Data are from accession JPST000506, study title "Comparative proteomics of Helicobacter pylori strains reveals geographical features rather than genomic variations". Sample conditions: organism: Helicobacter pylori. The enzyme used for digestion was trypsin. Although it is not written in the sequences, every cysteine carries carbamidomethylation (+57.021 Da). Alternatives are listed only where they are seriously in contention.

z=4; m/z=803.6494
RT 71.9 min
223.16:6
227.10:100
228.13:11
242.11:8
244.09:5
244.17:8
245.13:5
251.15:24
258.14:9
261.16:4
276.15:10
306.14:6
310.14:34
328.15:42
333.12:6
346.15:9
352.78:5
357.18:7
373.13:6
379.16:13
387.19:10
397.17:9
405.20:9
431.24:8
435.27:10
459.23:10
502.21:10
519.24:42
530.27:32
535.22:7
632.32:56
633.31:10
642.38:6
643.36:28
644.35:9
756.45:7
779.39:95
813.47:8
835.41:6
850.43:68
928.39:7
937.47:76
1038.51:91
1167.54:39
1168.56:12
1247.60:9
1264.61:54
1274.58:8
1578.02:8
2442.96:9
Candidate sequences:
1. QPHLAILGMGTDGHTASLFPETSAFLNEEK	90%
Elemental formula: C142H219N37O46S
Calculated monoisotopic mass: 3210.5656 Da
Explained intensity: 87%
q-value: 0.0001
Neutral mass: 3210.568 Da
Residues whose order the peaks leave open: Q1-F19, E29-K30
Labelled peaks: 227.10 is internal PE; 779.39 is y6; 1038.51 is y9; 937.47 is y8; 850.43 is y7; 632.32 is y5; 1264.61 is y11; 328.15 is internal PET; 519.24 is y4; 1167.54 is y10; 310.14 is internal PET-H2O; 530.27 is b5-NH3; 643.36 is b6-NH3; 251.15 is internal HL; 228.13 is internal LN; 276.15 is y2; 459.23 is b4-NH3; 502.21 is y4-NH3; 435.27 is internal HLAI; 387.19 is y3-H2O; 258.14 is y2-H2O; 405.20 is y3; 346.15 is b3-NH3; 1247.60 is y11-NH3; 357.18 is internal LNE; 756.45 is b7-NH3; 835.41 is b17-H2O 2+; 642.38 is b6-H2O; 306.14 is internal SAF; 223.16 is internal HL-CO; 244.09 is internal NE; 245.13 is internal FP; 261.16 is internal LF